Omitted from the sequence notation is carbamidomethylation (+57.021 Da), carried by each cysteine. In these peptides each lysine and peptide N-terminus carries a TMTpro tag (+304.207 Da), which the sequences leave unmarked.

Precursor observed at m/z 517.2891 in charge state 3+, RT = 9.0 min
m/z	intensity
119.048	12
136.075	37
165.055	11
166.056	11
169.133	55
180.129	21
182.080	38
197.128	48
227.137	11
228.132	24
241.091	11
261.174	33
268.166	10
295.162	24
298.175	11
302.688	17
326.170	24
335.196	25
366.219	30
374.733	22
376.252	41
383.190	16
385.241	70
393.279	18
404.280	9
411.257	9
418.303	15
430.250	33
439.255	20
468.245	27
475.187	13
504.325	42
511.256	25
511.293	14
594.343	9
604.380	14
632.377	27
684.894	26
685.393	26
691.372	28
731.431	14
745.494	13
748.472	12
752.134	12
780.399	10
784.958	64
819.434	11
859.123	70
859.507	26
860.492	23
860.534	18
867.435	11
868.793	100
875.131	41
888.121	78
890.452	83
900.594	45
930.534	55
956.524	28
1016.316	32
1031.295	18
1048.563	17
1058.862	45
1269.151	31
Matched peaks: y1 at 182.080, y2 at 295.162, y6 at 691.372, y7 at 819.434, b1 at 376.252, b3 at 632.377, b4 at 731.431, b5 at 859.507, b6 at 930.534, a3 at 604.380, parent-H2O^3+ at 511.293, imm. Y at 136.075
Assignment: AQQVQAPVELY (0.99)
PTMs: only the fixed ones
Molecular formula: C64[13C]7H113N15[15N]2O21
Theoretical neutral mass: 1548.8472 Da
Precursor error: -1.1 ppm
Explained intensity: 18%
Neutral mass: 1548.845 Da

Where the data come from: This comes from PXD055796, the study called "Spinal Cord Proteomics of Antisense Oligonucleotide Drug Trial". The sample derives from Homo sapiens. Experimental condition: run type: fraction series; material: spinal cord tissue; extract: high-pH reversed-phase peptide fraction; fraction: 62. Enzyme used for proteolysis: trypsin. Instrument: Orbitrap Astral (fragmentation by HCD).